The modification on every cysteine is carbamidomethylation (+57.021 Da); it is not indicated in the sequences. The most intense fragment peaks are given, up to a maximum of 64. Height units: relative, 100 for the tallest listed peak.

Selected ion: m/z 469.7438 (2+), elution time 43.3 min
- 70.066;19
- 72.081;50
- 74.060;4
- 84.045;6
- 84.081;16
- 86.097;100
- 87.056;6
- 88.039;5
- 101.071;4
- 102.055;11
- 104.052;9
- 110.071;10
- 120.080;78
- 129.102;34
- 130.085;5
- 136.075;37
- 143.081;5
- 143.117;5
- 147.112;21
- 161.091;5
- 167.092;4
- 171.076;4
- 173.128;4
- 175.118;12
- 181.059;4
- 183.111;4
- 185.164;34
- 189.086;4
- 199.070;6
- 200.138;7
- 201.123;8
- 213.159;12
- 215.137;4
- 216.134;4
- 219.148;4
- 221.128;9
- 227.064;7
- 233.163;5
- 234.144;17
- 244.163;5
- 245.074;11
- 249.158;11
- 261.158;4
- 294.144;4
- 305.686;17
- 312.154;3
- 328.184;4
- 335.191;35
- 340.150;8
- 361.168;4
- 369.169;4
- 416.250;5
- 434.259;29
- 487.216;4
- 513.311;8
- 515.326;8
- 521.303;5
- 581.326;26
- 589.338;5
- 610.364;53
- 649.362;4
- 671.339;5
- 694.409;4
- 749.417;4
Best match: EDLFVTSK - high; or EDIFVTSK - very low
The I/L forms fit the peaks equally well.
Mods: none | Molecular formula: C42H67N9O15 | Monoisotopic mass: 937.4757 Da | Error: -2.8 ppm | Intensity explained: 61% | Bonds covered: 6 of 7 | Precursor neutral mass: 937.473 Da
Peak labels under the best match: 72.08 V immonium, 74.06 T immonium, 84.05 E-H2O immonium, 84.08 K-NH3 immonium, 86.10 L/I immonium, 88.04 D immonium, 102.06 a1, 120.08 F immonium, 129.10 y1-H2O, 130.09 y1-NH3, 147.11 y1, 161.09 internal TS-CO, 171.08 internal TS-H2O, 173.13 internal VT-CO, 183.11 internal VT-H2O, 189.09 internal TS, 201.12 internal VT, 216.13 y2-H2O, 227.06 b2-H2O, 233.16 internal LF-CO, 234.14 y2, 245.07 b2, 261.16 internal LF, 335.19 y3, 340.15 b3-H2O, 416.25 y4-H2O, 434.26 y4, 487.22 b4-H2O, 581.33 y5, 694.41 y6

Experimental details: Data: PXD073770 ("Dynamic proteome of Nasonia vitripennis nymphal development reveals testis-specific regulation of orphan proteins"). The sample comes from Nasonia vitripennis. Proteins were subjected to digestion with trypsin. Instrument = Q Exactive HF.